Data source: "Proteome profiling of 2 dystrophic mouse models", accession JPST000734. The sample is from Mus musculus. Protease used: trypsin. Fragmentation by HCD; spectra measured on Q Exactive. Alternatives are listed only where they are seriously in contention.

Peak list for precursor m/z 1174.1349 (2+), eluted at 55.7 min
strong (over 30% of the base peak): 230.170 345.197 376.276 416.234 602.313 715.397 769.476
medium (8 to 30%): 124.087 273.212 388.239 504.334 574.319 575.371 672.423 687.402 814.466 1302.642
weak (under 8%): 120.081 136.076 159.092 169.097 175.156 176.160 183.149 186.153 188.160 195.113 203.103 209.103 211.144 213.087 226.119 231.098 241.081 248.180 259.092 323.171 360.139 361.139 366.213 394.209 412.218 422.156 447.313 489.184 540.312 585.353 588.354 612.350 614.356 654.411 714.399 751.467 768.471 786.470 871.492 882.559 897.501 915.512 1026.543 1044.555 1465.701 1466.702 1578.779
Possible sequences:
#1 [TMT6plex]-DAWLVTEEEYIPPAGAK[TMT6plex]: very high, 99%
Elemental formula: C103[13C]8H169N21[15N]2O32 | Calculated mass: 2346.2513 Da | Mass error: +1.7 ppm | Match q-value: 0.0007 | Source protein: Proteasome adapter and scaffold protein ECM29 (Ecpas, Q6PDI5) | Protein's organism: Mus musculus | Order not shown by the fragments: none
Identified fragments: 136.076 imm(Y), 159.092 imm(W), 169.097 int(PA), 183.149 int(IP-CO), 195.113 int(PP), 203.103 int(TE-CO), 211.144 int(IP), 213.087 int(TE-H2O), 226.119 int(PAG), 230.170 tag ion, 231.098 int(TE), 241.081 int(EE-H2O), 259.092 int(EE), 323.171 int(PPAG), 345.197 b1, 360.139 int(TEE), 376.276 y1, 388.239 a2, 394.209 int(PPAGA), 416.234 b2, 422.156 int(EEY), 447.313 y2, 489.184 int(TEEE), 504.334 y3, 574.319 a3, 575.371 y4, 602.313 b3, 672.423 y5, 687.402 a4, 715.397 b4, 769.476 y6, 786.470 a5, 814.466 b5, 882.559 y7, 897.501 b6-H2O, 915.512 b6, 1026.543 b7-H2O, 1044.555 b7, 1302.642 b9, 1465.701 b10, 1466.702 b10 M+1, 1578.779 b11